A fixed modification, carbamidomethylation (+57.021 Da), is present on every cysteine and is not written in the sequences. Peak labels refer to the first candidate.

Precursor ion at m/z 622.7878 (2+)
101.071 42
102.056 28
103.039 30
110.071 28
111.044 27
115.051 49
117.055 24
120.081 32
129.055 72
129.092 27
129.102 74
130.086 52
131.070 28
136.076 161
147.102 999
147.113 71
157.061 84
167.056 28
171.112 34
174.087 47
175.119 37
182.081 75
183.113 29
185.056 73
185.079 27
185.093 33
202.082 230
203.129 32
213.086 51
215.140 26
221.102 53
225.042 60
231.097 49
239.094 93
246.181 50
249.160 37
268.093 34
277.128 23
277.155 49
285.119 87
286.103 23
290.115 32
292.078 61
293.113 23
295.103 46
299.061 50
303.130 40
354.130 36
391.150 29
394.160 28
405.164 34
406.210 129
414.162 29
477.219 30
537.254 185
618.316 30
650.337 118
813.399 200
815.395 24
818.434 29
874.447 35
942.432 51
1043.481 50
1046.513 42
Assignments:
147.113: y1
246.181: y2
406.210: y3
537.254: y4
650.337: y5
813.399: y6
942.432: y7
1043.481: y8
202.082: b2
303.130: b3
129.102: y1-H2O
130.086: y1-NH3
185.056: b2-NH3
285.119: b3-H2O
286.103: b3-NH3
414.162: b4-H2O
174.087: a2
394.160: internal TEY
405.164: internal IMC
102.056: Imm-E
136.076: Imm-Y
Suggested sequence: SNTEYIMCVK
Reliability: 0.99
Modified residues: only the fixed ones
Elemental formula: C52H85N13O18S2
Error: +2.7 ppm
Matched intensity: 40%
Bonds covered: 8 of 9
Source protein: Fibronectin type-III domain-containing protein (CHLRE_08g383101v5, A0A2K3DI75)
Position in protein: 133-142
Protein's organism: Chlamydomonas reinhardtii
Observed mass: 1243.561 Da

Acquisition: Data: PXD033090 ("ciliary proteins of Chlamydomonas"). The biological material was derived from Chlamydomonas reinhardtii. The sample: strain: 21gr (CC-1690, mt+); genotype: wild type; material: cilia. Proteolysis: trypsin. Spectra from Q Exactive HF, fragmentation method HCD.